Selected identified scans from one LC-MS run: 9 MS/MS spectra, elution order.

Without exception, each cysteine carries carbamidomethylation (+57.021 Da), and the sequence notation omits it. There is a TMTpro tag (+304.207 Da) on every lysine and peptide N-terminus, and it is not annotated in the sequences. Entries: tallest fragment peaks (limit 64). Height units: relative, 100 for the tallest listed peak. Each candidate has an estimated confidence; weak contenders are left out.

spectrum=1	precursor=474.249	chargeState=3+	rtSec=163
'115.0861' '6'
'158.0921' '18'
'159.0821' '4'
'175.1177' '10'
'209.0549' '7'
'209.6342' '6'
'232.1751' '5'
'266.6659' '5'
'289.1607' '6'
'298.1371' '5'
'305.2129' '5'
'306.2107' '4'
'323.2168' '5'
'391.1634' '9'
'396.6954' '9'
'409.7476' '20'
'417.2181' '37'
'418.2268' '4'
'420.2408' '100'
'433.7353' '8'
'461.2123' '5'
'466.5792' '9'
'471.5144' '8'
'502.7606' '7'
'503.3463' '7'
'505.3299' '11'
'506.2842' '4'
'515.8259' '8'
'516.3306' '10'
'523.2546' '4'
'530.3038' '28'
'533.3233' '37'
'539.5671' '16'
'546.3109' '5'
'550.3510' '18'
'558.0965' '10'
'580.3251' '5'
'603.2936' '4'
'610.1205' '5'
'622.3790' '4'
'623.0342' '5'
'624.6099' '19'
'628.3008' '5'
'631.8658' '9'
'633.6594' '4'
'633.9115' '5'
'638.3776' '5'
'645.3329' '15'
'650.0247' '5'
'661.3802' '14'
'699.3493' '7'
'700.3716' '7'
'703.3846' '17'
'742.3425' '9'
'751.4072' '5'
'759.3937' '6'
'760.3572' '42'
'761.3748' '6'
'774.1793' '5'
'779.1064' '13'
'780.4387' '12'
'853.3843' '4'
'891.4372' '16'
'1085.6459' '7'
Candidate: DLQDDIQNR
Probability correct: 0.99
Matched peaks:
* 158.0921 = y1-NH3
* 175.1177 = y1
* 289.1607 = y2
* 305.2129 = tag ion
* 417.2181 = y3
* 420.2408 = b1
* 505.3299 = a2
* 530.3038 = y4
* 533.3233 = b2
* 628.3008 = y5-NH3
* 645.3329 = y5
* 661.3802 = b3
* 742.3425 = y6-H2O
* 760.3572 = y6
* 891.4372 = b5

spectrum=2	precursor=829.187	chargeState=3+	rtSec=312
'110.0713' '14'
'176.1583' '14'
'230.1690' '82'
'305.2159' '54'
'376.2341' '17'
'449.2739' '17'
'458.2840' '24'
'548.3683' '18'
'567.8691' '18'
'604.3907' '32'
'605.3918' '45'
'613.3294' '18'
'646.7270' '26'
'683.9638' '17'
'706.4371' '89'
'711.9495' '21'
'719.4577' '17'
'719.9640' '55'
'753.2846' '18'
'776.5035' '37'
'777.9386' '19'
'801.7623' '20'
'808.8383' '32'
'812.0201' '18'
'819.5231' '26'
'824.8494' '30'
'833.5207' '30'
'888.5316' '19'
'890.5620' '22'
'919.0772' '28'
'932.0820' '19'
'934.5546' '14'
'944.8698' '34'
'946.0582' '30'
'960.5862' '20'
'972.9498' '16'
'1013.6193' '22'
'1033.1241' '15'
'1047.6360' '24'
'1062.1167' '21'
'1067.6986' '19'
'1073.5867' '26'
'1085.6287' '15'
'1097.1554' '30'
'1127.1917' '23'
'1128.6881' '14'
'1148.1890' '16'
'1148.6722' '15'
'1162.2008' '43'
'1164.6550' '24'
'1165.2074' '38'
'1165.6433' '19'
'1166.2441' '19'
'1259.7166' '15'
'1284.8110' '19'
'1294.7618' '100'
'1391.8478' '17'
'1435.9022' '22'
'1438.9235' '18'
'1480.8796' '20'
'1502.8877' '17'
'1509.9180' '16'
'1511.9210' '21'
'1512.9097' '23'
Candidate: GKKPDIDITGPK
Probability correct: 0.99
Matched peaks:
* 305.2159 = tag ion
* 548.3683 = y2
* 605.3918 = y3
* 706.4371 = y4
* 719.9640 = b5++
* 776.5035 = b6++
* 819.5231 = y5
* 890.5620 = b8++
* 932.0820 = b9-H2O++
* 934.5546 = y6
* 960.5862 = b10-H2O++
* 1047.6360 = y7
* 1259.7166 = y9
* 1438.9235 = b5

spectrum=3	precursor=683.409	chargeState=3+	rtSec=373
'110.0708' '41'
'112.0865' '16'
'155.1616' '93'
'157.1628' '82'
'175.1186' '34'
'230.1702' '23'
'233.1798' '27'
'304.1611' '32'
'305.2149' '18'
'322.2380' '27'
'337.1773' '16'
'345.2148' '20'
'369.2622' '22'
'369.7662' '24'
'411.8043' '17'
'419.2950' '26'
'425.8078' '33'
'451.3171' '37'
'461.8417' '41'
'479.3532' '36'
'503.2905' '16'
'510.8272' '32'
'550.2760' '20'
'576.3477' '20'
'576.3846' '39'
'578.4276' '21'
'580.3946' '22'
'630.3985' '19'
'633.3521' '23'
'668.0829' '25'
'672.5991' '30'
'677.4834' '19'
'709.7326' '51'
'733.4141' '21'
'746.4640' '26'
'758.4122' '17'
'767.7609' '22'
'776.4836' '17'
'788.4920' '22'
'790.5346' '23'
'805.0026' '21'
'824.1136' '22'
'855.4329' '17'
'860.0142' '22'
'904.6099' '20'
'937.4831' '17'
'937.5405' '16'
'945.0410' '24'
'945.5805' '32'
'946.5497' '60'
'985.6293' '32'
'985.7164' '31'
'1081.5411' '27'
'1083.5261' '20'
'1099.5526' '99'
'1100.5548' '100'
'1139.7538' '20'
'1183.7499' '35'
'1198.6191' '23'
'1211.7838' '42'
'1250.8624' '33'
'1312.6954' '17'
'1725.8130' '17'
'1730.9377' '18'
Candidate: KLVPFATELHER
Probability correct: 0.98
Matched peaks:
* 110.0708 = H immonium
* 112.0865 = R-NH3 immonium
* 175.1186 = y1
* 304.1611 = y2
* 305.2149 = tag ion
* 369.2622 = b1++
* 425.8078 = b2++
* 550.2760 = y9++
* 855.4329 = y7
* 937.5405 = b11++
* 1081.5411 = y9-H2O
* 1099.5526 = y9
* 1100.5548 = y9 isotope
* 1198.6191 = y10

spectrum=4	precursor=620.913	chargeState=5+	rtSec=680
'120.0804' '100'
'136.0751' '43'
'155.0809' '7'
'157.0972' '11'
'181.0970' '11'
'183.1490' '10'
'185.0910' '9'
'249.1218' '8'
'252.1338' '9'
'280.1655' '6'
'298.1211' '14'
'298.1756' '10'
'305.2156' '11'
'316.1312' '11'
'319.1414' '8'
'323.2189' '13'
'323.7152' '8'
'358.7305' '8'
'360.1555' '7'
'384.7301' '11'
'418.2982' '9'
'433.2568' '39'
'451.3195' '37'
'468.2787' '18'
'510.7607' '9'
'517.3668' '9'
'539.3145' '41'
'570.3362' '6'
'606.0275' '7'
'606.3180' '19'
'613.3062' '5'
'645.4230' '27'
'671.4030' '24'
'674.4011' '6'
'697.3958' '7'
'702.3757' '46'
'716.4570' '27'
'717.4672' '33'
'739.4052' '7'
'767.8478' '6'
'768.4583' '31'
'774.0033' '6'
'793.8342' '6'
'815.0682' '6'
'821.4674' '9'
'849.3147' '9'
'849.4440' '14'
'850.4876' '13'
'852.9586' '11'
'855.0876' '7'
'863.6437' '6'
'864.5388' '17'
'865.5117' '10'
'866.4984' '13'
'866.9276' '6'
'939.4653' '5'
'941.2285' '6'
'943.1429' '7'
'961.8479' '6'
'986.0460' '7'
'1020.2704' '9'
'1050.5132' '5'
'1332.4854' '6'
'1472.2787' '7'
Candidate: YAYFNGCSSPTAPLSPMSPPGYK
Probability correct: 0.90
Matched peaks:
* 120.0804 = F immonium
* 136.0751 = Y immonium
* 155.0809 = internal PG
* 157.0972 = internal SP-CO
* 185.0910 = internal SP
* 252.1338 = internal PPG
* 280.1655 = internal PLS-H2O
* 298.1211 = internal SPM-H2O
* 298.1756 = internal PLS
* 305.2156 = tag ion
* 316.1312 = internal SPM
* 319.1414 = internal FNG
* 384.7301 = y4++
* 433.2568 = y5++
* 451.3195 = y1
* 468.2787 = b1
* 539.3145 = b2
* 671.4030 = y3
* 702.3757 = b3
* 739.4052 = y11++
* 768.4583 = y4
* 849.4440 = b4
* 865.5117 = y5

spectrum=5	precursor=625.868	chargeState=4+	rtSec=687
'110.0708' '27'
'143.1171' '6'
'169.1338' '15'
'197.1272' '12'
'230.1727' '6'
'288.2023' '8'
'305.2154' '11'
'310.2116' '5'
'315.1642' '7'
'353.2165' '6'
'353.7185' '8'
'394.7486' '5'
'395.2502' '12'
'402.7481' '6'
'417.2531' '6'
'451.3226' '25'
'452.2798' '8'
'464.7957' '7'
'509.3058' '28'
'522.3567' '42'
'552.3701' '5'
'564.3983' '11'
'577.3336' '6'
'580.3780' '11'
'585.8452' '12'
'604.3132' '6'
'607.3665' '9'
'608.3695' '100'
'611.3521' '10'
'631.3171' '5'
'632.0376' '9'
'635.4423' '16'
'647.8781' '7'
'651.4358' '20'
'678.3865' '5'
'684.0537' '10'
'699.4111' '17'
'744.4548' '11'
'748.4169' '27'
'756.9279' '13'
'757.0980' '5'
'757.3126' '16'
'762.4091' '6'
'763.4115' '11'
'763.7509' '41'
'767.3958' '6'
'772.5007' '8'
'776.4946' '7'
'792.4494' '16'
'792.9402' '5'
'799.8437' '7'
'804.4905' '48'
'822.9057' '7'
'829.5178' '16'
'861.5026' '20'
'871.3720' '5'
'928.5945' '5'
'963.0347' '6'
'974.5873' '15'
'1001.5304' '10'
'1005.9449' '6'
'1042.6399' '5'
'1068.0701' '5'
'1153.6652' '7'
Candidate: FGVPVIADGGIQNVGHIAK
Probability correct: 0.99
Matched peaks:
* 110.0708 = H immonium
* 169.1338 = internal VP-CO
* 197.1272 = internal VP
* 305.2154 = tag ion
* 310.2116 = internal PVI
* 353.2165 = internal GVPV
* 451.3226 = y1
* 452.2798 = b1
* 464.7957 = y6++
* 509.3058 = b2
* 522.3567 = y2
* 577.3336 = y8-NH3++
* 580.3780 = a3
* 585.8452 = y8++
* 608.3695 = b3
* 635.4423 = y3
* 699.4111 = y11++
* 748.4169 = y12-NH3++
* 756.9279 = y12++
* 772.5007 = y4
* 776.4946 = a5
* 792.4494 = y13++
* 804.4905 = b5
* 829.5178 = y5
* 928.5945 = y6
* 1042.6399 = y7
* 1153.6652 = y8-NH3

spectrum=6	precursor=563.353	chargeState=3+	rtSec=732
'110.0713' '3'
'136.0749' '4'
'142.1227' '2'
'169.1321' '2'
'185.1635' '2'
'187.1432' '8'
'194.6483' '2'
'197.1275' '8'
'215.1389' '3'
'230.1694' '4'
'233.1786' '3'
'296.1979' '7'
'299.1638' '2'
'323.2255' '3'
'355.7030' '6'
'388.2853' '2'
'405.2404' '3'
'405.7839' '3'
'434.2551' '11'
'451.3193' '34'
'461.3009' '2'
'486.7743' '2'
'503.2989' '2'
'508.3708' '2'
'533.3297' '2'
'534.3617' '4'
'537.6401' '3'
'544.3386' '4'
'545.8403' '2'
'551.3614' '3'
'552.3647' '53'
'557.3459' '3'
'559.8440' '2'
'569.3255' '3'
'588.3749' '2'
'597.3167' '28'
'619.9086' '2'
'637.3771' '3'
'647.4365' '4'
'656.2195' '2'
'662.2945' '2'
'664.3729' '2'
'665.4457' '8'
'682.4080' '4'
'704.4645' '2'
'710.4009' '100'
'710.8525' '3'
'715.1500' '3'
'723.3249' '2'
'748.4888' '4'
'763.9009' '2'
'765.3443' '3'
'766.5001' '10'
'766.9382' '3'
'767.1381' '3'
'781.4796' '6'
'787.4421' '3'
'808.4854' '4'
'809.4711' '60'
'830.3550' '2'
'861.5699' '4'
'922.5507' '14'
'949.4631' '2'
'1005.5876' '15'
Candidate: EYLVLTLTK
Probability correct: 0.99
Matched peaks:
* 136.0749 = Y immonium
* 187.1432 = internal LT-CO
* 197.1275 = internal LT-H2O
* 215.1389 = internal LT
* 434.2551 = b1
* 451.3193 = y1
* 534.3617 = y2-H2O
* 552.3647 = y2
* 557.3459 = precursor-H2O+++
* 569.3255 = a2
* 597.3167 = b2
* 647.4365 = y3-H2O
* 665.4457 = y3
* 682.4080 = a3
* 710.4009 = b3
* 748.4888 = y4-H2O
* 766.5001 = y4
* 781.4796 = a4
* 809.4711 = b4
* 861.5699 = y5-H2O
* 922.5507 = b5
* 1005.5876 = b6-H2O

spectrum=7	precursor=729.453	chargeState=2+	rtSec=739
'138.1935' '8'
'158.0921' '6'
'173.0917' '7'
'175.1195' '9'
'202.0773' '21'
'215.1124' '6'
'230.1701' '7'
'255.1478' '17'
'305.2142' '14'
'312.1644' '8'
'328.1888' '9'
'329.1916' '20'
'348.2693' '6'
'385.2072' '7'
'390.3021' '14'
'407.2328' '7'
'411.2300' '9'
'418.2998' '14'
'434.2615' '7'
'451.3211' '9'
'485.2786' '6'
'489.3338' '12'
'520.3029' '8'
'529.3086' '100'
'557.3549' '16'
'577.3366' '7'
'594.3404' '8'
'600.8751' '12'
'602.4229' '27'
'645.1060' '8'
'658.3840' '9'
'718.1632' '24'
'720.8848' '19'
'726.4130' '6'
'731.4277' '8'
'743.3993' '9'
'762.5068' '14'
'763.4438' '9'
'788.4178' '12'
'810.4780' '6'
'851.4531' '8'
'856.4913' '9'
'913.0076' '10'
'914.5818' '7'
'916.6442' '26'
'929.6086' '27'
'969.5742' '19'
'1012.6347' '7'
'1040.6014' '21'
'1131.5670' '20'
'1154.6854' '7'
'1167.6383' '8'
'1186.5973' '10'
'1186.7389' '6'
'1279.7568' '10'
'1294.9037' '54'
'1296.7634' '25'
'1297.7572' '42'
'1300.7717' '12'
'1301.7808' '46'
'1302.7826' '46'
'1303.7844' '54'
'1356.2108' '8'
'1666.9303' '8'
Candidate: LALLVDTVGPR
Probability correct: 0.99
Matched peaks:
* 158.0921 = y1-NH3
* 175.1195 = y1
* 255.1478 = y2-NH3
* 305.2142 = tag ion
* 312.1644 = y3-NH3
* 328.1888 = internal LVD
* 329.1916 = y3
* 390.3021 = a1
* 411.2300 = y4-NH3
* 418.2998 = b1
* 489.3338 = b2
* 529.3086 = y5
* 602.4229 = b3
* 743.3993 = y7
* 856.4913 = y8
* 929.6086 = b6
* 969.5742 = y9
* 1012.6347 = b7-H2O
* 1040.6014 = y10
* 1186.7389 = b9

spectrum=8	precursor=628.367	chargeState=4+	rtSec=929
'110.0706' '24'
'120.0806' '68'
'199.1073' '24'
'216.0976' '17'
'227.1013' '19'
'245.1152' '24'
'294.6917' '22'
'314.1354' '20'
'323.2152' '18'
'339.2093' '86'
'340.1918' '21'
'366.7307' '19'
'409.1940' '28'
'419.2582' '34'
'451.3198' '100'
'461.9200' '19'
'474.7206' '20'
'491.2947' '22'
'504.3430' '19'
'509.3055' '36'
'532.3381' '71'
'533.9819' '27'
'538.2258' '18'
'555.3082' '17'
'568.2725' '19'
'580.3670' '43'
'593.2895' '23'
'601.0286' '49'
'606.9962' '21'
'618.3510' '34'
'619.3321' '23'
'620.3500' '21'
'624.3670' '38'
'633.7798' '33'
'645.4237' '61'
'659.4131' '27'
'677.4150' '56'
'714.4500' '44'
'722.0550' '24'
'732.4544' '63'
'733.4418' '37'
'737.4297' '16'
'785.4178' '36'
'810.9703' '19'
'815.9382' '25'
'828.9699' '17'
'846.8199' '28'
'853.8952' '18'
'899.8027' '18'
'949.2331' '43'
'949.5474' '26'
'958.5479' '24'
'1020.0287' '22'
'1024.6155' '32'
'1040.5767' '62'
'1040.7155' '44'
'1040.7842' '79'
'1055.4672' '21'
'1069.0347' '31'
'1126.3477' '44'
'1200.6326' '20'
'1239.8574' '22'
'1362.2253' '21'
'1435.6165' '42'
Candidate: NLISPELGVVFFNVPEK
Probability correct: 0.99
Matched peaks:
* 120.0806 = F immonium
* 314.1354 = internal SPE
* 339.2093 = y3++
* 419.2582 = b1
* 451.3198 = y1
* 504.3430 = a2
* 532.3381 = b2
* 580.3670 = y2
* 645.4237 = b3
* 659.4131 = y3-H2O
* 677.4150 = y3
* 714.4500 = b4-H2O
* 732.4544 = b4
* 958.5479 = b6

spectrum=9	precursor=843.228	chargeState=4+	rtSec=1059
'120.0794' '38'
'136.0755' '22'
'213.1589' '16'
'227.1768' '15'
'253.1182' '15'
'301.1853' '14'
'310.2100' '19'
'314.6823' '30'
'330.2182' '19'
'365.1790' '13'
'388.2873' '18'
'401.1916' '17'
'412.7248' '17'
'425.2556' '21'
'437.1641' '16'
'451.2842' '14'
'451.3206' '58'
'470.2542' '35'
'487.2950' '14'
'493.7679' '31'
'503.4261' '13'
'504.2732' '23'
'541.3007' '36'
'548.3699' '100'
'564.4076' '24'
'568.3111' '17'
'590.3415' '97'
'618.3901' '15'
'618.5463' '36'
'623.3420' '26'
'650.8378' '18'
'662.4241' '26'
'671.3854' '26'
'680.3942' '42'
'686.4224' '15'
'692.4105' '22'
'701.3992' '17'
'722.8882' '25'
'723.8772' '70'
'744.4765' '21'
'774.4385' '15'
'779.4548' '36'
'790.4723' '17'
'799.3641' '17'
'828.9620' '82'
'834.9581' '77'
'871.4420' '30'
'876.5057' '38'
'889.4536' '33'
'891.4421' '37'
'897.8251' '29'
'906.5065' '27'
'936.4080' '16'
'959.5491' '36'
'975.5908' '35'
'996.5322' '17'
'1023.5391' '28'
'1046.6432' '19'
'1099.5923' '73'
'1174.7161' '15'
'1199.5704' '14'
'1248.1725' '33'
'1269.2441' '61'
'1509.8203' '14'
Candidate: GIDPDSPLFQAILDNPVVQLGLTNPK
Probability correct: 0.90
Matched peaks:
* 120.0794 = F immonium
* 451.3206 = y1
* 548.3699 = y2
* 590.3415 = b3
* 662.4241 = y3
* 871.4420 = b6-H2O
* 889.4536 = b6
* 1046.6432 = y7
* 1099.5923 = b8
* 1174.7161 = y8

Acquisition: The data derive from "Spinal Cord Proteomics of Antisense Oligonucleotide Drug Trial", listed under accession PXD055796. Sample: Homo sapiens. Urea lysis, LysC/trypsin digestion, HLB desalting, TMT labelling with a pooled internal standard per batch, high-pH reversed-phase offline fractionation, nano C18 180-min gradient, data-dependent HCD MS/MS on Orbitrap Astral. Digest: trypsin. Measured on Orbitrap Astral (HCD).